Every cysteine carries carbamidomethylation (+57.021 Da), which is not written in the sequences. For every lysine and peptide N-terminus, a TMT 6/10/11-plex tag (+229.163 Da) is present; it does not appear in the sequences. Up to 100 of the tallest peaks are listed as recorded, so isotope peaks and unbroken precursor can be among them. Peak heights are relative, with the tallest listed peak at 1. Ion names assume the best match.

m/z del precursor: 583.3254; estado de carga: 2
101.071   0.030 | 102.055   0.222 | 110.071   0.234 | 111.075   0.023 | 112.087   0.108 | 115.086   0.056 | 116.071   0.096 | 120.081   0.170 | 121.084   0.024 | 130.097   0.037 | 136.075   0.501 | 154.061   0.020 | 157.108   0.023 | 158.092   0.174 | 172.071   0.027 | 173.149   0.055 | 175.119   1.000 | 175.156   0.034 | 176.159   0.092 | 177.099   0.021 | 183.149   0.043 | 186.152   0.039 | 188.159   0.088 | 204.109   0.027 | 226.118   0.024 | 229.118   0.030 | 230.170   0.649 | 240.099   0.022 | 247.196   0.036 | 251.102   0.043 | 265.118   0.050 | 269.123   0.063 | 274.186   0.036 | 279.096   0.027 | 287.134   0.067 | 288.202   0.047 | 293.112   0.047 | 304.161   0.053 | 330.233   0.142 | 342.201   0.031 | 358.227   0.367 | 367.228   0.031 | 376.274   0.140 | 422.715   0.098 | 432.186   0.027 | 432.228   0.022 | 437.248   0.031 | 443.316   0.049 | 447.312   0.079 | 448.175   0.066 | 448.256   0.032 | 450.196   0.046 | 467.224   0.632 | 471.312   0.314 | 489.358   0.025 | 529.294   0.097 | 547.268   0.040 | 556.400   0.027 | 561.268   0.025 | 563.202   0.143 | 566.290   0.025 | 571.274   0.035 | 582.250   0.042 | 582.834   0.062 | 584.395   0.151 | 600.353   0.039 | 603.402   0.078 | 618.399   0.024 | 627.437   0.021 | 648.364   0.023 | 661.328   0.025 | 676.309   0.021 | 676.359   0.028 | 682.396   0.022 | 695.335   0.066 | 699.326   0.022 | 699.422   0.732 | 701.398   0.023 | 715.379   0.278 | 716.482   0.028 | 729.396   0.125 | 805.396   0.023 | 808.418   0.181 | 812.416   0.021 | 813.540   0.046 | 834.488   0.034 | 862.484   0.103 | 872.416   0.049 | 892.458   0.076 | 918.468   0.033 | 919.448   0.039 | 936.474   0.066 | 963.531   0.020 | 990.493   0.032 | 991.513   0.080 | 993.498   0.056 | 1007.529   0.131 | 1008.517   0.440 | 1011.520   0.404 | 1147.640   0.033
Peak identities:
imm Q 101.071
imm E 102.055
imm R-NH3 112.087
imm Y 136.075
y1-H2O 157.108
y1-NH3 158.092
y1 175.119
intact tag 230.170
y2 274.186
a1 330.233
b1 358.227
y3 437.248
a2 443.316
b2 471.312
y4 566.290
b3 600.353
y5 695.335
a4 701.398
b4 729.396
y6 808.418
b5 892.458
Call: QLEEYVR
P(correct): 0.99
Modifications: only the fixed ones | Calculated mass: 1164.6342 Da | Precursor mass error: +1.8 ppm | Bond coverage: 6 of 6 | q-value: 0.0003 | Source protein: CAP N-terminal domain-containing protein (NEMVEDRAFT_v1g241879, A7S004) | Residues: 221-227 | Taxon: Nematostella vectensis | Precursor neutral mass: 1164.636 Da

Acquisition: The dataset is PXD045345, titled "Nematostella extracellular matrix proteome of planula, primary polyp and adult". Sample origin: Nematostella vectensis. Conditions of this sample: material: decellularized mesoglea (extracellular matrix). The protein sample was treated with trypsin for digestion. Mass spectrometer used: Q Exactive.